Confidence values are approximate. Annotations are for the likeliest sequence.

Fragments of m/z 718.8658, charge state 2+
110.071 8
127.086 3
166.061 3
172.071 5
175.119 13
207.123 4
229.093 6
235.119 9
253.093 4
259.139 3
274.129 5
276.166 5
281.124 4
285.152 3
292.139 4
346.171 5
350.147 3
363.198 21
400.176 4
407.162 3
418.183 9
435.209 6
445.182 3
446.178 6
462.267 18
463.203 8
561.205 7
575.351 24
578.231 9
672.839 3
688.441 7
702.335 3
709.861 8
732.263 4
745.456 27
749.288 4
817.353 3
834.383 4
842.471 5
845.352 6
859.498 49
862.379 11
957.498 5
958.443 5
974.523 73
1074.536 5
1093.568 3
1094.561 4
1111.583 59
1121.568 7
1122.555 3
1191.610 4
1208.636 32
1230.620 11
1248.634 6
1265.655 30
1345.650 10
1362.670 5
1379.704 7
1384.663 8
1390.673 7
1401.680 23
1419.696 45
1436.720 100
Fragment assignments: y1 +R (175.119), y2 +T (276.166), y3 +S (363.198), y4 +V (462.267), y5 +I (575.351), y7 +GI (745.456), y8 +N (859.498), y9 +D (974.523), y10 +H (1111.583), y11 +P (1208.636), y12 +G (1265.655), y13 +N (1379.704), b2 +GN (172.071), b3 +G (229.093), b5 +PH (463.203), b6 +D (578.231), b8 +NG (749.288), b9 +I (862.379), b11 +IV (1074.536), y2-NH3 (259.139), y3-NH3 (346.171), y8-NH3 (842.471), y9-NH3 (957.498), y10-H2O (1093.568), y10-NH3 (1094.561), y11-NH3 (1191.610), y12-NH3 (1248.634), y13-NH3 (1362.670), b5-NH3 (446.178), b6-NH3 (561.205), b8-NH3 (732.263), b9-NH3 (845.352), b10-NH3 (958.443), a5 (435.209), a9 (834.383), prec-H2O^2+ (709.861), prec (1436.720), PH-CO internal (207.123), PH internal (235.119), HD internal (253.093), GPH internal (292.139), PHD internal (350.147), immonium H (110.071)
Candidate peptides:
1. GNGPHDNGIIVSTR - 99%
Modifications: none
Formula: C59H97N21O21
Calculated monoisotopic mass: 1435.7168 Da
Precursor error: +0.2 ppm
Backbone bonds with an ion: 13 of 13
Precursor neutral mass: 1435.717 Da
Order not fixed by the main ion series: none

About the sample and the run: Sample details: material: cells. The protein sample was treated with trypsin for digestion. The mass spectrometer used for acquisition was Orbitrap Fusion Lumos.